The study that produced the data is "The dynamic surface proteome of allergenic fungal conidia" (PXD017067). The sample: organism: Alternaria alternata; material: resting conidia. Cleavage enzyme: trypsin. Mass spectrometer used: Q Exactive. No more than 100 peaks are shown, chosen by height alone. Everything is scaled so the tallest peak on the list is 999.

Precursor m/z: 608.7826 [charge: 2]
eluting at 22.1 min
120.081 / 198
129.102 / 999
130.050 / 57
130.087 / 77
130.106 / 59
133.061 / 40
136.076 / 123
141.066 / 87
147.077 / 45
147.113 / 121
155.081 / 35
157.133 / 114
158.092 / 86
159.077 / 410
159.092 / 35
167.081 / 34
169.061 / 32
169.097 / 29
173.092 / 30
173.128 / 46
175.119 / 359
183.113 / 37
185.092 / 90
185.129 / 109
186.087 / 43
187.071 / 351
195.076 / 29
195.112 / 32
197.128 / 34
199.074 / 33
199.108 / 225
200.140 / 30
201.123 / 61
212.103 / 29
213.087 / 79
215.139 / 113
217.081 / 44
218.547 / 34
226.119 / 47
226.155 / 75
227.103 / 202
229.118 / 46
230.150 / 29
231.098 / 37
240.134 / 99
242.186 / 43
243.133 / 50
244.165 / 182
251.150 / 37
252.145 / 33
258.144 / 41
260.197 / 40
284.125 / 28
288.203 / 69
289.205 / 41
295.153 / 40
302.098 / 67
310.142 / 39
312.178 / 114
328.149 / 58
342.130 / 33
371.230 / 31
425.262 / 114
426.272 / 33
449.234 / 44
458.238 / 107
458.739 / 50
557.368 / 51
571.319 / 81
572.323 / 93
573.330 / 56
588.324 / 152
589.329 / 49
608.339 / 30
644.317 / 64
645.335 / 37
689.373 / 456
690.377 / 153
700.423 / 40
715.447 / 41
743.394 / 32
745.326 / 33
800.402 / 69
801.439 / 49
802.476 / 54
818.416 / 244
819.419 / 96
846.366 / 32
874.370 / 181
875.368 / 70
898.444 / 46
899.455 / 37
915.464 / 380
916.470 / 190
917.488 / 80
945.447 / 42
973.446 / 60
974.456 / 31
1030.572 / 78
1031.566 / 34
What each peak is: Y immonium at 136.076; y1-NH3 at 158.092; a2 at 159.077; b2-H2O at 169.061; y1 at 175.119; b2 at 187.071; internal ADP at 284.125; y2-NH3 at 295.153; b3 at 302.098; internal PET-H2O at 310.142; y2 at 312.178; internal PET at 328.149; internal DPE at 342.130; y3 at 425.262; y7-H2O²⁺ at 449.234; y7²⁺ at 458.238; y7²⁺ iso1 at 458.739; y4 at 588.324; y4 iso1 at 589.329; y5 at 689.373; y5 iso1 at 690.377; y6-H2O at 800.402; y6 at 818.416; y6 iso1 at 819.419; y7-NH3 at 898.444; y7-NH3 iso1 at 899.455; y7 at 915.464; y7 iso1 at 916.470
Assignment: DADPETYLHR (firm)
Chemical formula: C52H77N15O19
Calculated mass: 1215.5520 Da
Intensity explained: 42%
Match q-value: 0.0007
Source protein: RNA helicase (AA0117_g8941, A0A177DBL2)
Observed mass: 1215.551 Da